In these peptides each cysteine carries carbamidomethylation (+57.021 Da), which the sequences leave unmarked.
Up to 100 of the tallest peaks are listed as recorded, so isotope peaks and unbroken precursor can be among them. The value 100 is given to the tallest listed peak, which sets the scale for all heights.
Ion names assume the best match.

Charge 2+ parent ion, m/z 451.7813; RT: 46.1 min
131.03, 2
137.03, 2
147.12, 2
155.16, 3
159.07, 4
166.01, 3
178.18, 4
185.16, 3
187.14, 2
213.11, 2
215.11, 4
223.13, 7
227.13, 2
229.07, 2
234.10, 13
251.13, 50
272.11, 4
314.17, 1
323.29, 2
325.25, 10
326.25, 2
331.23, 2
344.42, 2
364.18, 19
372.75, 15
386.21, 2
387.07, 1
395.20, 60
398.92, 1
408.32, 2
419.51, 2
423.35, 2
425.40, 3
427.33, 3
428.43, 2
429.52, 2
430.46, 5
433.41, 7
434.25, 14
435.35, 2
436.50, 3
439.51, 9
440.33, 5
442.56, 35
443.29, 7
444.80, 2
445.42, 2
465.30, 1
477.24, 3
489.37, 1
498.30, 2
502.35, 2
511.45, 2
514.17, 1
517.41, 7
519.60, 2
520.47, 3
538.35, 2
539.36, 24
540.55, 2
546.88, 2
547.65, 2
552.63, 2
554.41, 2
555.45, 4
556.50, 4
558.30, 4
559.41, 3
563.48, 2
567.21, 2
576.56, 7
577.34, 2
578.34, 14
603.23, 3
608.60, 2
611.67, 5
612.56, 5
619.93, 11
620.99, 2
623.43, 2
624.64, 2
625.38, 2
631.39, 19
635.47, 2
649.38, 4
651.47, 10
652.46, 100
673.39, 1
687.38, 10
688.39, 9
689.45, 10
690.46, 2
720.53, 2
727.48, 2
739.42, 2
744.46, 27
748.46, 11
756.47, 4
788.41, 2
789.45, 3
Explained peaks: y1 +K(+8) 155.16, y3 +AV 325.25, y5 +VD 539.36, y6 +I 652.46, y7 +H 789.45, y7++ 395.20, b2 +LH 251.13, b3 +I 364.18, b5 +VD 578.34, b6 +A 649.38, b7 +V 748.46, b2-NH3 234.10, b6-H2O 631.39, a2 223.13, p-H2O++ 442.56, y5 13C 540.55
Ranked matches:
#1 LHIVDAVK(+8) (confidence 99%)
Calculated monoisotopic mass: 901.5477 Da
Matched intensity: 54%
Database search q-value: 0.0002
Stretches of unproven order: V4-D5

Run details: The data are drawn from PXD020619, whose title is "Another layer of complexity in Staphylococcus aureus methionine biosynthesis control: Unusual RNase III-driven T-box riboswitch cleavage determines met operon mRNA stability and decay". The sample was prepared from Staphylococcus aureus subsp. aureus str. Newman. Peptides were generated by digestion with trypsin. The method of fragmentation was CID. MS2 resolution: low (0.5 m/z tolerance).